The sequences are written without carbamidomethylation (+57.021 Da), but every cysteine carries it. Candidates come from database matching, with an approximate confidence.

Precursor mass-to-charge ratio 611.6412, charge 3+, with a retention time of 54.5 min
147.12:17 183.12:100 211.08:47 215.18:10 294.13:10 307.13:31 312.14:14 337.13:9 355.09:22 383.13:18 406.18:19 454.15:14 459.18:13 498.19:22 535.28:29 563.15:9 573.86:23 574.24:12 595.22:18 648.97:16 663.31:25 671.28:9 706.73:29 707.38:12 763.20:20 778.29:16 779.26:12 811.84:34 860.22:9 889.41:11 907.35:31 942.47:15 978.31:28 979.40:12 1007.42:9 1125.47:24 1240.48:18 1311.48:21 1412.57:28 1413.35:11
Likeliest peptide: LPPLTADFAEDKEVCK (prob. 99%)
PTMs: only the fixed ones; Mass error: -0.5 ppm; Share of listed intensity explained: 72%; Cleavages seen: 15 of 15; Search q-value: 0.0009; Precursor neutral mass: 1831.902 Da; Termini: one end was not made by the enzyme; Order taken from the database: none
What each peak is: 183.12: a2, 211.08: b2, 811.84: y14++, 907.35: y7, 307.13: y2, 535.28: y4, 706.73: y12++, 1412.57: y12, 978.31: y8, 663.31: y5, 1125.47: y9, 573.86: y15+++, 1311.48: y11, 763.20: y13++, 406.18: y3, 1240.48: y10, 147.12: y1, 778.29: y6, 454.15: y7++, 979.40: y8 isotope, 889.41: y7-H2O, 860.22: y15++, 563.15: y9++

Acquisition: Cleaved with trypsin. These are HCD spectra. Fragment masses are of low resolution, good to about 0.5 m/z.